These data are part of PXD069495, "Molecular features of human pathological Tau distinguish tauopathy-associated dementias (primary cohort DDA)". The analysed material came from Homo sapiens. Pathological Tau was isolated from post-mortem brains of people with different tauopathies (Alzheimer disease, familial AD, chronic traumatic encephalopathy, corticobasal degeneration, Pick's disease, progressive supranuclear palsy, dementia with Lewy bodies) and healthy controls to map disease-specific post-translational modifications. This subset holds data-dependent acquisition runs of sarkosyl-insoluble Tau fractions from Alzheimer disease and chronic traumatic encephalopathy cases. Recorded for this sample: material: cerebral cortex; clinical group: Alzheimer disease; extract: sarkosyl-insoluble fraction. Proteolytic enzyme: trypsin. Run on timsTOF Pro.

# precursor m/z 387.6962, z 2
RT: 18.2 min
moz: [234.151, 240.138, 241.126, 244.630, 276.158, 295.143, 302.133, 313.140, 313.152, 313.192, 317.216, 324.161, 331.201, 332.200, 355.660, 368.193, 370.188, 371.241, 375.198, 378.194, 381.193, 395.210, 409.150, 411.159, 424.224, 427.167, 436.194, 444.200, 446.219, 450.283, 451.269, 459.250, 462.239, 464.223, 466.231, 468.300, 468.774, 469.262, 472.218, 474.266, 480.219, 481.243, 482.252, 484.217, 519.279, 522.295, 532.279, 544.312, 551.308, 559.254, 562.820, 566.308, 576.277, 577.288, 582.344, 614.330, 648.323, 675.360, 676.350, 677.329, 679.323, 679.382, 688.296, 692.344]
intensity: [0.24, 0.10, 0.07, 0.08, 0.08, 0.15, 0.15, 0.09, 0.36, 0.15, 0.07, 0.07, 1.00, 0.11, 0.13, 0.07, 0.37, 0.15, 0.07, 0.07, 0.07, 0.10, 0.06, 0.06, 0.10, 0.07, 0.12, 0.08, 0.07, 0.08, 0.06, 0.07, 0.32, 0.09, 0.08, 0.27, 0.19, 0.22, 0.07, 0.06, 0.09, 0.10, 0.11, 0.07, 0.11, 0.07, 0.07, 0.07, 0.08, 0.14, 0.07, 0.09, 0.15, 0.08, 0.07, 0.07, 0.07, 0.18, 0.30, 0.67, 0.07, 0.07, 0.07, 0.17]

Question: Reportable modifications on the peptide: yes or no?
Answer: No, none.

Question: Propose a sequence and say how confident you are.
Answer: PTNMPSK
Probability: 90%

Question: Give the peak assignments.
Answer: 331.201 y3, 677.329 y6, 313.152 b3, 462.239 y4, 576.277 y5, 313.192 y3-H2O, 295.143 b3-H2O, 559.254 y5-NH3, 444.200 b4, 427.167 b4-NH3

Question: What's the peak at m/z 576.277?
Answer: The signal at m/z 576.277 corresponds to y5, namely the last 5 residues (NMPSK), charge 1+.

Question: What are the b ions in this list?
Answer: b3 and b4.

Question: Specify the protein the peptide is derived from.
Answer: Oligodendrocyte-myelin glycoprotein (OMG, P23515), residues 162 to 168.